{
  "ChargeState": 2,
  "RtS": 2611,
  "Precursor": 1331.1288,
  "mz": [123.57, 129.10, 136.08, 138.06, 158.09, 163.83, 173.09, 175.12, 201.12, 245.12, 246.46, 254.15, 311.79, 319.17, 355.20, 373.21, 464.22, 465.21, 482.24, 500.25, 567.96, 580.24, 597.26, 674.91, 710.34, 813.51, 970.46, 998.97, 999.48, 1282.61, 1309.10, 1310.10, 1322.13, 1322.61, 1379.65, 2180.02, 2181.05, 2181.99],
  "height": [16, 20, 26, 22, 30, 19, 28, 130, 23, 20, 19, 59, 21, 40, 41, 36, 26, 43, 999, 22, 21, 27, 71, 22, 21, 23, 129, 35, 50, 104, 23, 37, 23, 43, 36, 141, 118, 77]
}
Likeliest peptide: ATVTYEGGQTSQRPSQPYIDYGSR
Confidence: 90%
Other candidates: n/a
Formula: C114H173N33O41
Calculated mass: 2660.2467 Da
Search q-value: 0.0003
Measured neutral mass: 2660.243 Da
Specificity: one end was not made by the enzyme
Interpreted peaks: {"immonium Y": 136.08, "y1-17": 158.09, "b2": 173.09, "y1": 175.12, "int TV": 201.12, "y2-17": 245.12, "b3-18": 254.15, "y3": 319.17, "b4-18": 355.20, "b4": 373.21, "y4-18": 464.22, "y4-17": 465.21, "y4": 482.24, "y5-17": 580.24, "y5": 597.26, "y8": 970.46, "y18^2": 998.97, "y18^2 13C": 999.48, "y11": 1282.61, "precursor-18^2": 1322.13, "precursor-17^2": 1322.61, "b13": 1379.65, "b20": 2180.02}

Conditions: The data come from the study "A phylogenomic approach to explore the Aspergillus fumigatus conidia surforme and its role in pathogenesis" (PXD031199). Digestion of the proteins employed trypsin. Instrument: Q Exactive HF.